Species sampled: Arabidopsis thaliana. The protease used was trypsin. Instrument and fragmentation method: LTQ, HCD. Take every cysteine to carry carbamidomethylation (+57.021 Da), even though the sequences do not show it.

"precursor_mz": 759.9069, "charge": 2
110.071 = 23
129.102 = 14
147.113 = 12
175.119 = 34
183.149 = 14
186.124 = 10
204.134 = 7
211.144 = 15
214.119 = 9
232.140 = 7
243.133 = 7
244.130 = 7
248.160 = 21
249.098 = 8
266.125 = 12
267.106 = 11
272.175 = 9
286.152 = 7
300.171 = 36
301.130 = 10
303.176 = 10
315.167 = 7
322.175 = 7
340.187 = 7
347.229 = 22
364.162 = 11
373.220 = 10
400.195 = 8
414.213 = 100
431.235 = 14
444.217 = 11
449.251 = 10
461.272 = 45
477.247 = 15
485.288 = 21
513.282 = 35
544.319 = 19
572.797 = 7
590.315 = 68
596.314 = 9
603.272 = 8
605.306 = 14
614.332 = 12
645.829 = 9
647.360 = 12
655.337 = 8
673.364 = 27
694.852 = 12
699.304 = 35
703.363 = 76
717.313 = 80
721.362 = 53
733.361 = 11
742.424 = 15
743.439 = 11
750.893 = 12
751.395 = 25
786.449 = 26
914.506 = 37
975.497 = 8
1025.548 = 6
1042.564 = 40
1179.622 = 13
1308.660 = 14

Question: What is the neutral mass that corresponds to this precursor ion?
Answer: Multiplying (m/z − 1.00728) by 2 gives a neutral mass of 1517.799 Da.

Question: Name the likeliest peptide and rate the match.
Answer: LPEHQQIELQQR (prob. 99%)

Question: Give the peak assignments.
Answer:
110.07  Imm-H
175.12  y1+
183.15  a2+
211.14  b2+
243.13  internal-IE
249.10  internal-EH-H2O
266.13  internal-HQ
267.11  internal-EH
286.15  y2-NH3+
303.18  y2+
322.18  b3-H2O+
340.19  b3+
364.16  internal-PEH
414.21  y3-NH3+
431.24  y3+
449.25  a4+
477.25  b4+
544.32  y4+
590.32  y9++
605.31  b5+
645.83  y10-H2O++
673.36  y5+
694.85  y11-NH3++
703.36  y11++
733.36  b6+
750.89  precursor-H2O++
751.40  precursor-NH3++
786.45  y6+
914.51  y7+
975.50  b8+
1025.55  y8-NH3+
1042.56  y8+
1179.62  y9+
1308.66  y10+